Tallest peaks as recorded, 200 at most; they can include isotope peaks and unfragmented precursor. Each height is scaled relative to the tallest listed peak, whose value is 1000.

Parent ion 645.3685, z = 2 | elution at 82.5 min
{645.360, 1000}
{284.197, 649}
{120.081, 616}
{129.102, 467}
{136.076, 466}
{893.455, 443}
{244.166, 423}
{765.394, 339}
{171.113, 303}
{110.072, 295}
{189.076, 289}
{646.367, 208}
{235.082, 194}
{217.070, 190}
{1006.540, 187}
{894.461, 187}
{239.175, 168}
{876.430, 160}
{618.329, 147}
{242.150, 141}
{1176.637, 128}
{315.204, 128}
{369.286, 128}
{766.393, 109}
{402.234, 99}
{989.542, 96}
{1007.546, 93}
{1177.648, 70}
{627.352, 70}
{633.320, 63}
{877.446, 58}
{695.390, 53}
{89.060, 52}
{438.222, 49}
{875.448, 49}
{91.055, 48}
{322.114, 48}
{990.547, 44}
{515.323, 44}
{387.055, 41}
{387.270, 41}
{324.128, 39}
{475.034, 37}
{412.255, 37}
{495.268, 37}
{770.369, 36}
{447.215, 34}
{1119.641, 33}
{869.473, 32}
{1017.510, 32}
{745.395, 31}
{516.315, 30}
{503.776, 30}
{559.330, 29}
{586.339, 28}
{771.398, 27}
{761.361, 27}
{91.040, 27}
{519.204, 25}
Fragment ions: 244.166 y2, 315.204 y3, 402.234 y4, 515.323 y5, 618.329 y6, 765.394 y7, 893.455 y8, 1006.540 y9, 503.776 y9++, 1176.637 y11, 171.113 b2, 284.197 b3, 129.102 y1-H2O, 875.448 y8-H2O, 876.430 y8-NH3, 438.222 y8-H2O++, 242.150 internal IQ, 412.255 internal GLIQ, 120.081 imm. F, 766.393 y7 isotope, 894.461 y8 isotope, 1007.546 y9 isotope, 1177.648 y11 isotope
Likeliest peptide: IGLIQFCLSAPK
Assignment confidence: confident
Modifications: none; Formula: C60H100N14O15S; Calculated mass: 1288.7213 Da; Precursor error: +0.9 ppm; Bond coverage: 10 of 11; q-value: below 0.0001; Protein: T-complex protein 1 subunit delta (Cct4, P80315); Species: Mus musculus; Neutral mass: 1288.722 Da; Order taken from the database: P11-K12

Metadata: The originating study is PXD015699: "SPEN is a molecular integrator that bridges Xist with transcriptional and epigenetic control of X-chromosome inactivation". The sample was sourced from Mus musculus. Conditions of this sample: material: nuclear extract; extract: GFP-trap immunoprecipitate. enzyme=trypsin. Measured on Q Exactive HF-X (HCD).